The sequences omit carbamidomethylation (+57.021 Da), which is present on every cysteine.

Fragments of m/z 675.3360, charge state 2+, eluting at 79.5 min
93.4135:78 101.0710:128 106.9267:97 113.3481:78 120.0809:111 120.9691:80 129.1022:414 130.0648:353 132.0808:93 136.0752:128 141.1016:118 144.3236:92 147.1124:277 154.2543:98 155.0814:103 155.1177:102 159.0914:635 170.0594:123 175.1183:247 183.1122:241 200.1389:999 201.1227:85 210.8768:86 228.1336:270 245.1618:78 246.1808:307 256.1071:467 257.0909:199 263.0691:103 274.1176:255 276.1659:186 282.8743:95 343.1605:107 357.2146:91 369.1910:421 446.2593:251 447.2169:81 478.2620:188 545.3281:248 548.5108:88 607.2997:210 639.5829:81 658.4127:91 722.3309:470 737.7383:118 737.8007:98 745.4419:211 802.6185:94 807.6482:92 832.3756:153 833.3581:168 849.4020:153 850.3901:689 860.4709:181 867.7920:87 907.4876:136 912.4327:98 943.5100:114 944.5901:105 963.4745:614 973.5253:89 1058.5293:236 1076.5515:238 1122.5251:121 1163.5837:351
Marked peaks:
m/z 147.1124: y(1)
m/z 246.1808: y(2)
m/z 446.2593: y(4)
m/z 545.3281: y(5)
m/z 658.4127: y(6)
m/z 745.4419: y(7)
m/z 860.4709: y(8)
m/z 1122.5251: y(10)
m/z 228.1336: b(2)
m/z 343.1605: b(3)
m/z 129.1022: y(1)-18
m/z 357.2146: y(3)-18
m/z 943.5100: y(9)-64
m/z 1058.5293: y(10)-64
m/z 200.1389: a(2)
Interpretation: NLDM(ox)DSIVAEVK
Match confidence: 0.99
Modified residues: oxidation on M4
Theoretical neutral mass: 1348.6544 Da
Precursor mass error: +2.2 ppm
Bond coverage: 9 of 11
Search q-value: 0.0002
Neutral mass: 1348.657 Da
Order taken from the database: N1-L2, A9-E10

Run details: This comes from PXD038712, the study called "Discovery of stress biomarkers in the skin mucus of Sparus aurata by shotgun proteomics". Sample source (organism): Sparus aurata. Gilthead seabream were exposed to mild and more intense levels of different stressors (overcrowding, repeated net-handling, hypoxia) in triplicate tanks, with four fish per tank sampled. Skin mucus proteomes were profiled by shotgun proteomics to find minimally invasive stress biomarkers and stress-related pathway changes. Sample conditions: material: skin mucus; treatment: hypoxia. Proteins were cut into peptides with trypsin. The data come from Q Exactive.